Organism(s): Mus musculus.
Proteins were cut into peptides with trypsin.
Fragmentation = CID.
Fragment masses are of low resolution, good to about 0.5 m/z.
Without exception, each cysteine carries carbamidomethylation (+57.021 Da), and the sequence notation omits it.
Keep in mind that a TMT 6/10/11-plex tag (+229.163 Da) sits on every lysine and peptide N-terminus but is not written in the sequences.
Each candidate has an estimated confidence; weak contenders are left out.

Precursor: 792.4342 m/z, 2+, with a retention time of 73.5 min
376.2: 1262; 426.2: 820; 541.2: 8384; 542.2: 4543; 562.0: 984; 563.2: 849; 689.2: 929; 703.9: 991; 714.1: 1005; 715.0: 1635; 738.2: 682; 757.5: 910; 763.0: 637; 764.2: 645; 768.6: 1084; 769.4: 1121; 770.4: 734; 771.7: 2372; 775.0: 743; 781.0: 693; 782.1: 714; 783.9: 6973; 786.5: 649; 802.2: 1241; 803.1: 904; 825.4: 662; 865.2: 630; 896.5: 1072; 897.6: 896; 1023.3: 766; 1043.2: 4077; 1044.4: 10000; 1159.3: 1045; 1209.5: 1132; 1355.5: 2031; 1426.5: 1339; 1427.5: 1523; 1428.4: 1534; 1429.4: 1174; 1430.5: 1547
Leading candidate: PVDFNGYWK, very strong
Modifications: only the fixed ones
Molecular formula: C71[13C]8H112N14[15N]2O18
Calculated mass: 1582.8550 Da
Error: -0.7 ppm
Share of listed intensity explained: 27%
Backbone bonds with an ion: 6 of 8
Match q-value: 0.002
Protein's organism: Mus musculus
Peak assignments: 376.2 y1 | 562.0 y2 | 782.1 y4 | 896.5 y5 | 1043.2 y6 | 426.2 b2 | 541.2 b3 | 802.2 b5 | 764.2 y4-H2O